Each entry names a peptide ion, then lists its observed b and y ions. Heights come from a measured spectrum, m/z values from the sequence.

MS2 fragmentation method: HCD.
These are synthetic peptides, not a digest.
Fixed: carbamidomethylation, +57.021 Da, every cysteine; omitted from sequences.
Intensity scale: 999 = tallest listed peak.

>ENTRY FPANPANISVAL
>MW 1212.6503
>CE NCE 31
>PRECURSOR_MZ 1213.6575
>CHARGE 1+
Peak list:
245.13 <126> b2; 316.17 <209> b3
430.21 <999> b4; 527.26 <149> b5
598.30 <951> b6; 712.34 <908> b7
784.46 <429> y8; 825.43 <965> b8
912.46 <318> b9; 1011.53 <269> b10
1082.56 <259> b11

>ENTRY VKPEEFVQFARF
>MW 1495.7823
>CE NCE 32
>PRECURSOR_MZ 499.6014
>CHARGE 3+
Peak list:
166.09 <68> y1; 228.17 <111> b2
270.65 <51> y4^2; 292.16 <20> b5^2
322.19 <130> y2; 325.22 <3> b3
334.68 <28> y5^2; 365.69 <42> b6^2
384.21 <15> y6^2; 393.22 <570> y3
415.23 <9> b7^2; 454.27 <13> b4
540.29 <999> y4; 583.31 <87> b5
635.32 <39> y10^2; 668.35 <871> y5
699.36 <17> y11^2; 730.38 <267> b6
767.42 <103> y6; 829.45 <58> b7
914.49 <37> y7; 957.50 <13> b8
1043.53 <48> y8; 1104.57 <4> b9
1172.57 <32> y9

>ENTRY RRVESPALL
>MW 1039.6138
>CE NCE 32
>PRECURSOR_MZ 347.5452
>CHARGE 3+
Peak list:
132.10 <513> y1; 157.11 <49> b2^2
206.64 <29> b3^2; 245.19 <42> y2
271.16 <364> b4^2; 314.68 <475> b5^2
363.21 <422> b6^2; 398.72 <999> b7^2
412.28 <23> b3; 455.27 <42> b8^2
541.32 <36> b4; 725.41 <90> b6
796.44 <259> b7

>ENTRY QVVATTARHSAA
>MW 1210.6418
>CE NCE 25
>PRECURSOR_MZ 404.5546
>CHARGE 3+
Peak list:
161.09 <114> y2; 228.13 <85> b2
357.19 <137> y7^2; 407.71 <470> y8^2
443.23 <999> y9^2; 492.76 <635> y10^2
541.28 <72> y5; 600.34 <75> b6
612.32 <203> y6; 713.37 <217> y7
814.42 <203> y8; 885.45 <126> y9

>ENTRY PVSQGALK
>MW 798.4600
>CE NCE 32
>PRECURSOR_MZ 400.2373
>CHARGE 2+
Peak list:
147.11 <361> y1; 197.13 <250> b2
260.20 <200> y2; 284.16 <81> b3
331.23 <74> y3; 412.22 <47> b4
469.24 <55> b5; 516.31 <62> y5
540.28 <54> b6; 603.35 <999> y6
702.41 <554> y7

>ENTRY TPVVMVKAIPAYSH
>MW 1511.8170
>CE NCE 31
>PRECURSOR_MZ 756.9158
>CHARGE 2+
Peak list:
156.08 <775> y1; 199.11 <166> b2
243.11 <495> y2; 298.18 <458> b3
397.24 <414> b4; 406.17 <151> y3
443.74 <12> y8^2; 477.21 <51> y4
493.28 <18> y9^2; 528.29 <290> b5
558.80 <34> y10^2; 574.26 <999> y5
608.33 <128> y11^2; 627.35 <215> b6
657.87 <58> y12^2; 687.35 <147> y6
706.39 <151> y13^2; 755.45 <52> b7
758.38 <230> y7; 826.49 <227> b8
886.48 <302> y8; 939.57 <255> b9
985.55 <196> y9; 1107.66 <32> b11
1116.59 <266> y10; 1215.66 <119> y11
1270.72 <44> b12; 1314.72 <44> y12
1357.75 <66> b13

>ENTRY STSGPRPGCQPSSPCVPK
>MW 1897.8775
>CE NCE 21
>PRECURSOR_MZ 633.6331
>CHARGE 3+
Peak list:
147.11 <49> y1; 189.09 <355> b2
244.17 <166> y2; 333.14 <48> b4
436.22 <556> y8^2; 514.73 <660> b10^2
586.29 <52> b6; 600.32 <100> y5
606.77 <97> b12^2; 650.29 <51> b13^2
657.30 <107> y12^2; 687.35 <87> y6
774.38 <99> y7; 783.88 <295> y14^2
812.39 <251> y15^2; 828.37 <109> b16^2
855.91 <999> y16^2; 871.43 <717> y8
900.40 <96> b9; 1028.46 <218> b10

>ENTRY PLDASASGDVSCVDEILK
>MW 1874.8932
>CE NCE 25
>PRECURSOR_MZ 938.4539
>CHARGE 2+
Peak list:
147.11 <187> y1; 211.14 <341> b2
260.20 <360> y2; 326.17 <934> b3
373.28 <143> y3; 397.21 <781> b4
484.24 <496> b5; 502.32 <248> y4
555.28 <435> b6; 617.35 <235> y5
642.31 <348> b7; 661.32 <16> y12^2
699.33 <55> b8; 716.42 <109> y6
740.35 <29> y14^2; 775.87 <30> y15^2
814.36 <340> b9; 833.39 <64> y16^2
876.45 <202> y7; 889.93 <81> y17^2
913.43 <330> b10; 963.48 <755> y8
1000.46 <106> b11; 1062.55 <353> y9
1160.49 <53> b12; 1177.58 <212> y10
1234.60 <687> y11; 1259.56 <80> b13
1321.63 <999> y12; 1374.58 <85> b14
1392.67 <520> y13; 1479.70 <459> y14
1503.63 <106> b15; 1550.74 <162> y15
1616.71 <88> b16; 1665.76 <274> y16
1729.79 <44> b17